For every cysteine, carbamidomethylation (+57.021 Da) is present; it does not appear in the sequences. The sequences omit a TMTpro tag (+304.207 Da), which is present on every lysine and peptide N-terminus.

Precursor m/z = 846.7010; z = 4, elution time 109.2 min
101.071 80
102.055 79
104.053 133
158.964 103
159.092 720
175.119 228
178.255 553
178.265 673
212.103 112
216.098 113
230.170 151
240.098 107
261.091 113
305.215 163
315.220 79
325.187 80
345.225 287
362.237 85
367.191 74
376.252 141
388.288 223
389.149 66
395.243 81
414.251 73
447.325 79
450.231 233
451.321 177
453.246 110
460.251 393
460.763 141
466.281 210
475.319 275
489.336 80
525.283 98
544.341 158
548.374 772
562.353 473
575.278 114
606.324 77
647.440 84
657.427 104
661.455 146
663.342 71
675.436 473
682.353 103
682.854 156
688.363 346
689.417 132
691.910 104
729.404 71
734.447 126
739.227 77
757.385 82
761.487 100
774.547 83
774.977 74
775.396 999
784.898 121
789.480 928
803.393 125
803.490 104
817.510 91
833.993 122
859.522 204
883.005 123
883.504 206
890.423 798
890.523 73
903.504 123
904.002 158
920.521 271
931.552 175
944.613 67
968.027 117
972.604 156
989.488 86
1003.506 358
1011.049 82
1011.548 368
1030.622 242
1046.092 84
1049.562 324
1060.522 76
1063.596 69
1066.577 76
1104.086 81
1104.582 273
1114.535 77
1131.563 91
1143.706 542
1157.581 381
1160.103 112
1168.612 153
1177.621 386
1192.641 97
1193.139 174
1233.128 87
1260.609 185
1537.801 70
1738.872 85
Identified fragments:
m/z 175.119: y1
m/z 345.225: y3
m/z 460.251: y4
m/z 575.278: y5
m/z 688.363: y6
m/z 803.393: y7
m/z 890.423: y8
m/z 1003.506: y9
m/z 1131.563: y10
m/z 1260.609: y11
m/z 903.504: y13^2+
m/z 1011.049: y15^2+
m/z 1104.086: y16^2+
m/z 362.237: b1
m/z 475.319: b2
m/z 562.353: b3
m/z 675.436: b4
m/z 789.480: b5
m/z 920.521: b6
m/z 1049.562: b7
m/z 1177.621: b8
m/z 1114.535: y10-17
m/z 544.341: b3-18
m/z 657.427: b4-18
m/z 447.325: a2
m/z 647.440: a4
m/z 761.487: a5
m/z 389.149: internal MEQ
m/z 803.490: internal QLKE
m/z 101.071: immonium Q
m/z 102.055: immonium E
m/z 104.053: immonium M
m/z 159.092: immonium W
m/z 305.215: whole tag
m/z 904.002: y13^2+ 13C
Candidate sequences:
#1 GISLNMEQWSQLKEQISDIDDAVR (confidence 0.99)
Formula: C134[13C]14H241N35[15N]4O48S
Monoisotopic mass: 3382.7688 Da
Mass error: +1.8 ppm
Cleavages seen: 20 of 23
From protein: Activated RNA polymerase II transcriptional coactivator p15 (Sub1, P11031)
Location: 102-125
Species: Mus musculus
Order taken from the database: S10-Q11, L12-K13, A22-V23

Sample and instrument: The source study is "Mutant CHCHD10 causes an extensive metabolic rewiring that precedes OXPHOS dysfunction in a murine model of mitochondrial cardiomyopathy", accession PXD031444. The sample was prepared from Mus musculus. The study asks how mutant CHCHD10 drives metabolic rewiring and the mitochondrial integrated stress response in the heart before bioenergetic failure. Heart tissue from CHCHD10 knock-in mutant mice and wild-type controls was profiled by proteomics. Experimental condition: material: heart. Protease: trypsin. The fragmentation method was HCD, and the measurements were made on Orbitrap Fusion Lumos.